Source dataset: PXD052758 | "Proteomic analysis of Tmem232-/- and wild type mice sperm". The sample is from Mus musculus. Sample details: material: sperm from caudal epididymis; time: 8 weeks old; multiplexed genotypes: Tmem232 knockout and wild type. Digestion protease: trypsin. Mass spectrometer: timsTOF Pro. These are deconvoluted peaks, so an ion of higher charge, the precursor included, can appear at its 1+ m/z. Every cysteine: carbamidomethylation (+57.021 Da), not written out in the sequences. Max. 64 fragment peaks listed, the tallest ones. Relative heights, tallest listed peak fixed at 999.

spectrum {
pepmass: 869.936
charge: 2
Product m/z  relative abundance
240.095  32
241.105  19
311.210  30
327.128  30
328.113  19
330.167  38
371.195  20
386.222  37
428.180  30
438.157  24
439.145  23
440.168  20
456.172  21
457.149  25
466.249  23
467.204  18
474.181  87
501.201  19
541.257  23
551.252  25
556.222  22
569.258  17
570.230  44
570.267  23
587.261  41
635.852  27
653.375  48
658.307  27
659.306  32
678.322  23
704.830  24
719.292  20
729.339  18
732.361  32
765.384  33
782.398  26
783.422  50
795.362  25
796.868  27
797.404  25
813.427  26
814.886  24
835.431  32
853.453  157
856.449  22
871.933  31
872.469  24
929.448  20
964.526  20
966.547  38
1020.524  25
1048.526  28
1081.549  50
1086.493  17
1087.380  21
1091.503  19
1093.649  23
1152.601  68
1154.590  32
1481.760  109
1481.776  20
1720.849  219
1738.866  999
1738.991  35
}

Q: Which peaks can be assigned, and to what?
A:
mz,ion
653.375,y5
853.453,y7
966.547,y8
1081.549,y9
1152.601,y10
1481.760,y13
474.181,b4
587.261,b5
658.307,b6
1086.493,b10
796.868,b14++
765.384,y6-NH3
835.431,y7-H2O
240.095,b2-H2O
327.128,b3-H2O
328.113,b3-NH3
456.172,b4-H2O
457.149,b4-NH3
569.258,b5-H2O
570.230,b5-NH3
1738.866,p
330.167,SEL internal
371.195,ADLA internal

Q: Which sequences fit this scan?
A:
1. EQSELADLAEHIQQK, probability 0.99

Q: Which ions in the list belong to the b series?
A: b4, b5, b6, b10 and b14.